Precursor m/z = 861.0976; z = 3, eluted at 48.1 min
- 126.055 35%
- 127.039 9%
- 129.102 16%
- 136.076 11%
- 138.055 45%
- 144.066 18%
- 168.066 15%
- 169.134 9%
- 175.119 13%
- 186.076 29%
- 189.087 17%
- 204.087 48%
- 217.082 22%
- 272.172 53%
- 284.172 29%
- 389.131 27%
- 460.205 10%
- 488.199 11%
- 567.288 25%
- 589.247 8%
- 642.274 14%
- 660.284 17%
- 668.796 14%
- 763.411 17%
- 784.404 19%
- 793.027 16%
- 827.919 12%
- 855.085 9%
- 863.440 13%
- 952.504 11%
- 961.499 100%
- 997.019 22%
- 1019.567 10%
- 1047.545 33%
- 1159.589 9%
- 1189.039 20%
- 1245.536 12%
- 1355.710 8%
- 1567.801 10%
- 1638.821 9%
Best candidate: SEGDVTAPVASPAQHDAGKPVPADHK
Estimated confidence: fairly confident
PTMs: none
Error: +5.5 ppm
Explained intensity: 54%
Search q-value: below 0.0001
Taxon: Bombyx mori
Ion assignments: 284.172 = y2 | 567.288 = y5 | 763.411 = y7 | 1019.567 = y10 | 1567.801 = y15 | 784.404 = y15(2+) | 827.919 = y16(2+) | 863.440 = y17(2+) | 961.499 = y19(2+) | 997.019 = y20(2+) | 1047.545 = y21(2+) | 217.082 = b2 | 389.131 = b4 | 488.199 = b5 | 589.247 = b6 | 660.284 = b7 | 129.102 = y1-H2O | 642.274 = b7-H2O | 189.087 = a2 | 460.205 = a5 | 855.085 = parent-H2O(3+)

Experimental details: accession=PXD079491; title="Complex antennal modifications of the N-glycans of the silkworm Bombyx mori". Sample species: Bombyx mori. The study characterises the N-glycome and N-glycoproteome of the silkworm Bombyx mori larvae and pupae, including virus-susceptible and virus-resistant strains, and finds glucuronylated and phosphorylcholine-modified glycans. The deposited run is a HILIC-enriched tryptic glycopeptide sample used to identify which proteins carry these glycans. Sample details: extract: HILIC glycopeptide enrichment, trypsin in-solution digest. The peptides result from digestion with trypsin. The fragmentation method was HCD, and the measurements were made on Q Exactive HF.